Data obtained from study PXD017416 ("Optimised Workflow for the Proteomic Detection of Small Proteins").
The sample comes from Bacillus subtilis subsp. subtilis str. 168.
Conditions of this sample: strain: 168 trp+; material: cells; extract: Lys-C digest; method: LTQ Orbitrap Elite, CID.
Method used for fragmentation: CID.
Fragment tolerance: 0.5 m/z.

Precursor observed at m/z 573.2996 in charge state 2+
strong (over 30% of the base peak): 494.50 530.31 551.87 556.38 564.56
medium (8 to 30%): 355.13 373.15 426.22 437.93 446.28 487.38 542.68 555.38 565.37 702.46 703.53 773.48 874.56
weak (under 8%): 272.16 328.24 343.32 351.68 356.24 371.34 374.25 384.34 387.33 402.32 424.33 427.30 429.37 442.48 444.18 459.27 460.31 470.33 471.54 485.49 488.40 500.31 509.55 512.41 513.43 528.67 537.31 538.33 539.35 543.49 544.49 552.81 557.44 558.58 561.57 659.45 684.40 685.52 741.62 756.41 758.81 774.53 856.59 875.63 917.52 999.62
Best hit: [+43.0058]-DITAQSPRSK (prob. 0.85); other (prob. 0.15)
Theoretical neutral mass: 1144.5837 Da; Bonds covered: 6 of 9; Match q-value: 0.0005; Measured neutral mass: 1144.585 Da
Peak labels: {"487.38": "y4+", "702.46": "y6+ +QS", "773.48": "y7+ +A", "874.56": "y8+ +T", "437.93": "y8++", "494.50": "y9++ +I", "272.16": "b2+ +[+43.0058]-DI", "373.15": "b3+ +T", "444.18": "b4+ +A", "659.45": "b6+ +QS", "999.62": "b9+ +PRS", "470.33": "y4-NH3+", "556.38": "y5-H2O+", "684.40": "y6-H2O+", "856.59": "y8-H2O+", "355.13": "b3-H2O+", "426.22": "b4-H2O+", "555.38": "b5-NH3+", "564.56": "parent-H2O++", "374.25": "b3+ 13C", "427.30": "b4-H2O+ 13C", "488.40": "y4+ 13C", "703.53": "y6+ 13C", "774.53": "y7+ 13C", "875.63": "y8+ 13C"}